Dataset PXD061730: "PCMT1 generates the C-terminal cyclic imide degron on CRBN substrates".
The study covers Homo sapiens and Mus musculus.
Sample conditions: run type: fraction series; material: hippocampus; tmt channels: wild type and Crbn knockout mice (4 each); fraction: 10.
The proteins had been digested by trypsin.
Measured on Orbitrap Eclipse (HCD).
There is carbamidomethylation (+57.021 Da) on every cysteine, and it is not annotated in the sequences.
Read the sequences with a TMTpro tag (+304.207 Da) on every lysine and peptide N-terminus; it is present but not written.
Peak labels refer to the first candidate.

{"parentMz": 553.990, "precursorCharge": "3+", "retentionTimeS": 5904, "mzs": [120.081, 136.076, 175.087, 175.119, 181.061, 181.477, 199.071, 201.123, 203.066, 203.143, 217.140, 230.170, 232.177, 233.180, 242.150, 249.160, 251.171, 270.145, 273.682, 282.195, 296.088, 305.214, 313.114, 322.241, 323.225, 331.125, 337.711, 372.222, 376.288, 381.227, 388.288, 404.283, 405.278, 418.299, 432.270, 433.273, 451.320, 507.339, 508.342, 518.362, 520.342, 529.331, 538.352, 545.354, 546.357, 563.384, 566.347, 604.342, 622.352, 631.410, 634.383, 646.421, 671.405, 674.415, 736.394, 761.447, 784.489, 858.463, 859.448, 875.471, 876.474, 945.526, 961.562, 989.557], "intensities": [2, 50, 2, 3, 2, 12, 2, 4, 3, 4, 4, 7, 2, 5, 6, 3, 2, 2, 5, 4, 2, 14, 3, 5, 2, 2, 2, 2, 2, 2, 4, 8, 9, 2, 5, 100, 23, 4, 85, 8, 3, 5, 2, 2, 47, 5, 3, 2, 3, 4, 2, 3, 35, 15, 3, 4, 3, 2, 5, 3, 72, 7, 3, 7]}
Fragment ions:
  451.320 y1 +K
  508.342 y2 +G
  671.405 y3 +Y
  784.489 y4 +L
  433.273 b1 +Q
  546.357 b2 +L
  674.415 b3 +Q
  761.447 b4 +S
  876.474 b5 +D
  989.557 b6 +L
  529.331 b2-NH3
  858.463 b5-H2O
  859.448 b5-NH3
  405.278 a1
  518.362 a2
  646.421 a3
  961.562 a6
  203.066 internal SD
  242.150 internal LQ
  313.114 internal QSD-H2O
  331.125 internal QSD
  136.076 immonium Y
  305.214 tag ion
Best candidate: QLQSDLYGK
Reliability: high, 99%
Chemical formula: C62[13C]14H124N14[15N]4O22
Calculated monoisotopic mass: 1658.9489 Da
Explained intensity: 77%
Bonds covered: 8 of 8
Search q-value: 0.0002
Protein's organism: Mus musculus